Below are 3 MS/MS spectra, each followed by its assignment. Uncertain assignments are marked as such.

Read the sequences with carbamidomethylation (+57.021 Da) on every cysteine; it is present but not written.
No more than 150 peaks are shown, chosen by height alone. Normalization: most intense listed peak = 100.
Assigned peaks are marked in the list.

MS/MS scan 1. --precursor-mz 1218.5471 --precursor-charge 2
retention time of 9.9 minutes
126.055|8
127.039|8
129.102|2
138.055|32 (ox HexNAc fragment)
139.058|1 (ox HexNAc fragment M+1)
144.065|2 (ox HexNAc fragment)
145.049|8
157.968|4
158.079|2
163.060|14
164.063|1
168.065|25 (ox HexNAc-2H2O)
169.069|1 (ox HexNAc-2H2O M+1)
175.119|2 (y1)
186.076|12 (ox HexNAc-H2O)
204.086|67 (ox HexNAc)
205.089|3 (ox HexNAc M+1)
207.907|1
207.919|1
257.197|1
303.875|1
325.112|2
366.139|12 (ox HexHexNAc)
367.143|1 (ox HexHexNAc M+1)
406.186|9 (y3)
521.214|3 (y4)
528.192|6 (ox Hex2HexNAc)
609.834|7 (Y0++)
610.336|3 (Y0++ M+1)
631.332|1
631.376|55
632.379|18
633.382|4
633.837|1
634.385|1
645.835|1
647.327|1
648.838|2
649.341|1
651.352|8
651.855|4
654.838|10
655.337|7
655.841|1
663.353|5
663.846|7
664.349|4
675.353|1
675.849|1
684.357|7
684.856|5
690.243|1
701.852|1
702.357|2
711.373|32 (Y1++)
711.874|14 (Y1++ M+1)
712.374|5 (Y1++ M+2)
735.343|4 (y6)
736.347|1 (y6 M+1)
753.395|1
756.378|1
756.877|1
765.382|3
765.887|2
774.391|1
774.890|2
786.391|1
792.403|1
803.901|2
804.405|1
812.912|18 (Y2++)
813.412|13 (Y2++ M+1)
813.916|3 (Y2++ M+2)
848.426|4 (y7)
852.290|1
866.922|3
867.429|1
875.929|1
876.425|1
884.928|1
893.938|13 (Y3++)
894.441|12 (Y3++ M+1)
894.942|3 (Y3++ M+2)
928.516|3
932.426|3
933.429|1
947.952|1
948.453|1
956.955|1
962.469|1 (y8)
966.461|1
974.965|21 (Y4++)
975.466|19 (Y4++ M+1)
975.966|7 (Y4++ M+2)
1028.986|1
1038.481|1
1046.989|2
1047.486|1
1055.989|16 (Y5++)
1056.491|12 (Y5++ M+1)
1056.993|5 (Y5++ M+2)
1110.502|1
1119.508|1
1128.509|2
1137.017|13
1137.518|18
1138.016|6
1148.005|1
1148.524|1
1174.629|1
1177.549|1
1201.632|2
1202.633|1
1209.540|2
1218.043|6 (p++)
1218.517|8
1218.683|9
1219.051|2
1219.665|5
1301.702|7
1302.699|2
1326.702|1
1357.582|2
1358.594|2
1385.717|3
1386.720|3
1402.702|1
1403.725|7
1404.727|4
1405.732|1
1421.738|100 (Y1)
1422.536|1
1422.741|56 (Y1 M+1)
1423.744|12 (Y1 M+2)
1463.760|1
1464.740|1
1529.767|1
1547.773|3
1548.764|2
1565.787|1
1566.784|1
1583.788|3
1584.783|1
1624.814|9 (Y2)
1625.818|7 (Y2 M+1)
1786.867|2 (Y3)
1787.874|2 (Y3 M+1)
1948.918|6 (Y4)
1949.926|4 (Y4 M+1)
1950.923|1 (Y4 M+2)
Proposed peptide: KKN[+1216.4229]ITLDCAR isolated at M+1 [0.90]

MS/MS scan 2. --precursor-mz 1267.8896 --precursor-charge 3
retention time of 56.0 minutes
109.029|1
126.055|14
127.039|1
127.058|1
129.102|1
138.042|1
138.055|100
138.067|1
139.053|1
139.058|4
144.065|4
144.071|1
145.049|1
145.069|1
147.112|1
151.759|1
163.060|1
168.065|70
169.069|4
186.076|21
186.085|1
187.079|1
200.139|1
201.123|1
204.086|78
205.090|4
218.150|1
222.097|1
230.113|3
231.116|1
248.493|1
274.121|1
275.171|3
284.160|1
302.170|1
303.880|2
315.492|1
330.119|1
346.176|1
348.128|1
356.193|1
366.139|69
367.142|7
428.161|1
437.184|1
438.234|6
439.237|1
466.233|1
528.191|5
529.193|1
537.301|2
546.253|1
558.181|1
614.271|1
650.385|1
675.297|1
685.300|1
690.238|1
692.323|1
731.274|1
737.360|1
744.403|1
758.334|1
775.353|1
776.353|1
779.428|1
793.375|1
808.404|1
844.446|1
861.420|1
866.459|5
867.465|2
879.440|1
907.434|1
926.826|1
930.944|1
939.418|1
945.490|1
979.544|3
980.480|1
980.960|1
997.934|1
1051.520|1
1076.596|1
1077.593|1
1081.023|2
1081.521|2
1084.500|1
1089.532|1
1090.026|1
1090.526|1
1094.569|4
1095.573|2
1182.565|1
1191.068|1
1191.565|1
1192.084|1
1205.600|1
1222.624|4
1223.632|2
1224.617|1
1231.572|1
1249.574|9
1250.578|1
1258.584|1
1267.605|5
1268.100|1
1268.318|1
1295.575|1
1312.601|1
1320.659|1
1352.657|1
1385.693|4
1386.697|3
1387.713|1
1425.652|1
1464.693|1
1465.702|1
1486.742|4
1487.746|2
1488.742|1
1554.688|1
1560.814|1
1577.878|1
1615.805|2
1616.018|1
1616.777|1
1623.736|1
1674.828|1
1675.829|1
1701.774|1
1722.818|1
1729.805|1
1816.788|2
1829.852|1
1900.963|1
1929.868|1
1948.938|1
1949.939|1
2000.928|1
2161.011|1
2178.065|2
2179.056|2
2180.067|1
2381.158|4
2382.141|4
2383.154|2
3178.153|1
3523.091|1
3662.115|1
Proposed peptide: unassigned

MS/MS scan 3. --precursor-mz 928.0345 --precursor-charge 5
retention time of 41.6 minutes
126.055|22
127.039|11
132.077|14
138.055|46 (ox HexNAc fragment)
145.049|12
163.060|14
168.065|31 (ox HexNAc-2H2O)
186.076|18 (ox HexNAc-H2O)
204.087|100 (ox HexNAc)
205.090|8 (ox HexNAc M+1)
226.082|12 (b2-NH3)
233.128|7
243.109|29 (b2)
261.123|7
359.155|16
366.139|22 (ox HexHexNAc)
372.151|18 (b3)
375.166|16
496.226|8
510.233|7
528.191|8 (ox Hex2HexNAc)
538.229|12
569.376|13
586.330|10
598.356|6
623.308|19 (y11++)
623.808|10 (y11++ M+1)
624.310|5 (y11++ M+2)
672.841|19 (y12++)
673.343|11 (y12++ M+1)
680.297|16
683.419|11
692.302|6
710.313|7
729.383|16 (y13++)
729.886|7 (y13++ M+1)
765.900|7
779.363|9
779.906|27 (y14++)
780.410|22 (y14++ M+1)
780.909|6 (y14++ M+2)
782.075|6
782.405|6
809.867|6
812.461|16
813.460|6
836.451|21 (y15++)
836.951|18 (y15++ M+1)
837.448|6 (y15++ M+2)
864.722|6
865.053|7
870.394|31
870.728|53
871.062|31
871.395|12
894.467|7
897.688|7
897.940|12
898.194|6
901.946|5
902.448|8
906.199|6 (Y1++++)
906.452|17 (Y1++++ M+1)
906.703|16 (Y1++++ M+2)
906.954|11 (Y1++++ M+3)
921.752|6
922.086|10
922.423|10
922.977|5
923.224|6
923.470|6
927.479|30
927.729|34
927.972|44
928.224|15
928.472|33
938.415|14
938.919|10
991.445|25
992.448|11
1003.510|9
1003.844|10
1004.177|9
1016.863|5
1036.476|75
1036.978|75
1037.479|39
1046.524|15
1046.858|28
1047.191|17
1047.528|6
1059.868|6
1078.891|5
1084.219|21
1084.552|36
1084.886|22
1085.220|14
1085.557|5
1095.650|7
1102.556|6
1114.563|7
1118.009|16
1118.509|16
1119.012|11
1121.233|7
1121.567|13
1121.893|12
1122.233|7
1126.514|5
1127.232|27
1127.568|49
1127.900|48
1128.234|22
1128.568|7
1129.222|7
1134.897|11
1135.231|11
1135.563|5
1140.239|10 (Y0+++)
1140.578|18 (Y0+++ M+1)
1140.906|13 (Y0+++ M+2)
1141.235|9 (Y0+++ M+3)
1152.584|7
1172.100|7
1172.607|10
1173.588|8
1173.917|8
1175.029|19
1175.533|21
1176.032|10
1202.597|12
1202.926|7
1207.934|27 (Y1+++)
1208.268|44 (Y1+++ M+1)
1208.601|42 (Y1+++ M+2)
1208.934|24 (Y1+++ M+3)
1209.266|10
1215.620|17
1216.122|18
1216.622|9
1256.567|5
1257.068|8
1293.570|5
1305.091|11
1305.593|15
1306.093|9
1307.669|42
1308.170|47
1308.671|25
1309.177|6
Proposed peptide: NQELEDNVHISPN[+1216.4229]GSIITIVGTRPSNHGTYR isolated at M+1 [0.90]

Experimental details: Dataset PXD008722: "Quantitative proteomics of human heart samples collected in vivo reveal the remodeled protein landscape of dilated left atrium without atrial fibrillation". Organism(s): Homo sapiens. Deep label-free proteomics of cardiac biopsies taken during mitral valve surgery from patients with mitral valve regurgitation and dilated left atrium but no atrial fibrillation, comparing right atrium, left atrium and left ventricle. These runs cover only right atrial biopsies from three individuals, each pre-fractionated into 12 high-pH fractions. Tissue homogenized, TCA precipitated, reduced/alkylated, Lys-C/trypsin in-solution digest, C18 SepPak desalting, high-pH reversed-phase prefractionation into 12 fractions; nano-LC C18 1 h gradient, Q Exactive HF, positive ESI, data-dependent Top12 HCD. The sample was digested using trypsin. Fragmentation type: HCD.